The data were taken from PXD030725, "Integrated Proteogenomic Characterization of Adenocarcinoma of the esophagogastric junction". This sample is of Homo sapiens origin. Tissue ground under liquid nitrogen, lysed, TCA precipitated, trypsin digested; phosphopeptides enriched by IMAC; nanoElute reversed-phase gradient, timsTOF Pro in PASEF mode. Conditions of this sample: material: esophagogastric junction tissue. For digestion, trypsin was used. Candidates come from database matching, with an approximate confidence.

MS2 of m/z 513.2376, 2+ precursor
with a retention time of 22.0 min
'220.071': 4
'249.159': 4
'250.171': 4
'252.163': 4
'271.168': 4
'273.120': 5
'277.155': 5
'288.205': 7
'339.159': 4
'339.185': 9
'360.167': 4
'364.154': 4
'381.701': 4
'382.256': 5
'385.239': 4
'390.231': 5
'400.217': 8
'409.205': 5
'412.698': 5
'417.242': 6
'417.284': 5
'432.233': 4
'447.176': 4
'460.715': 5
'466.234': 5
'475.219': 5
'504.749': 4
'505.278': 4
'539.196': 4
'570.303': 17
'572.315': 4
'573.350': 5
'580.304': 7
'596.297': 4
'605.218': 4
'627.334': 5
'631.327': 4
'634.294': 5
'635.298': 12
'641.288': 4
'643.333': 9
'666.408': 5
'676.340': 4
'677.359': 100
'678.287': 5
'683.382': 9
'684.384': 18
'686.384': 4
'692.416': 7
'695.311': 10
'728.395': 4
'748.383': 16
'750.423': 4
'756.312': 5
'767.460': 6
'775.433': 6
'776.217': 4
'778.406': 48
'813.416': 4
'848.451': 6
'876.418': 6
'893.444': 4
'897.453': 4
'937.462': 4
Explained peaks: y2 +LR (288.205) | y3 +E (417.242) | y4 +Y (580.304) | y5 +P (677.359) | y5++ (339.185) | y6 +T (778.406) | y3-NH3 (400.217) | y7-H2O++ (460.715) | a2 (220.071)
ID: SC[Carbamidomethyl]TPYELR (near certain)
Molecular formula: C43H68N12O15S
Error: -4.0 ppm
Bonds covered: 5 of 7
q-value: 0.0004
Neutral mass: 1024.461 Da
Order taken from the database: S1-C2, L7-R8